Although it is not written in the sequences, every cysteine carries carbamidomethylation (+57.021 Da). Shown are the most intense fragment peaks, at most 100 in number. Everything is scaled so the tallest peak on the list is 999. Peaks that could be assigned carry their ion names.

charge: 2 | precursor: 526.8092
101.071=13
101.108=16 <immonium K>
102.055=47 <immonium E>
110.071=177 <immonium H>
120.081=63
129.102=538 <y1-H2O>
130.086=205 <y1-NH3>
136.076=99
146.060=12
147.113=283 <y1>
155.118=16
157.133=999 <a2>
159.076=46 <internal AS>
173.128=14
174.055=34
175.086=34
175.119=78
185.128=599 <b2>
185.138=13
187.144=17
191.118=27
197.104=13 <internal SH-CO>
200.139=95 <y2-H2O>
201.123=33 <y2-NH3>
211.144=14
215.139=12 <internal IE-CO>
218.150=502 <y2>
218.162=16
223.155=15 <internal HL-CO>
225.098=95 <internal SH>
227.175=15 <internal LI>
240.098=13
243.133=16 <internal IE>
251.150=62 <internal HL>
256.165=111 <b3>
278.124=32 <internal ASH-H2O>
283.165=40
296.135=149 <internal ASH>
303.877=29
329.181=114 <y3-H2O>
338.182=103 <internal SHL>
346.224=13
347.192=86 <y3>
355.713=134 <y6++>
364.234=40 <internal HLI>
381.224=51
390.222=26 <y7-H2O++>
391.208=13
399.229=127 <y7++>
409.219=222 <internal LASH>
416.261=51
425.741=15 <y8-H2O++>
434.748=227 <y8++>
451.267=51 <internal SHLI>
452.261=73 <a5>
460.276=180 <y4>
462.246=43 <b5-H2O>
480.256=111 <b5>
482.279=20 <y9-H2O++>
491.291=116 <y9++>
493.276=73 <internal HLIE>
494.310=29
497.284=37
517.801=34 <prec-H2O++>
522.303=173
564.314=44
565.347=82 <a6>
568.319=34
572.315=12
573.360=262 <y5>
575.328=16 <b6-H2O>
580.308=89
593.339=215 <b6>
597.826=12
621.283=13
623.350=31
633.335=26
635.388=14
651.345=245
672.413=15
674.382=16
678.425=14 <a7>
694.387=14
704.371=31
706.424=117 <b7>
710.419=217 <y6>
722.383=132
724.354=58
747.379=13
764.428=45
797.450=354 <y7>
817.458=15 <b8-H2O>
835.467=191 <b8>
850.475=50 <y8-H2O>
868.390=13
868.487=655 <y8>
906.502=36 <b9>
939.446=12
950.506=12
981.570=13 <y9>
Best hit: ALASHLIEAK
Confidence in the match: 99%
Modifications: none
Molecular formula: C47H81N13O14
Theoretical neutral mass: 1051.6026 Da
Precursor error: +1.2 ppm
Intensity explained: 82%
Cleavages seen: 9 of 9
Stretches of unproven order: none

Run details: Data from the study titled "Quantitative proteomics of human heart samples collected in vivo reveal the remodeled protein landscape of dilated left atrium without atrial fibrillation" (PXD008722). Source species: Homo sapiens. The sample: material: right atrium biopsy; clinical group: mitral valve regurgitation; fraction: 1. The proteins underwent trypsin digestion. Data were collected with HCD fragmentation on Q Exactive.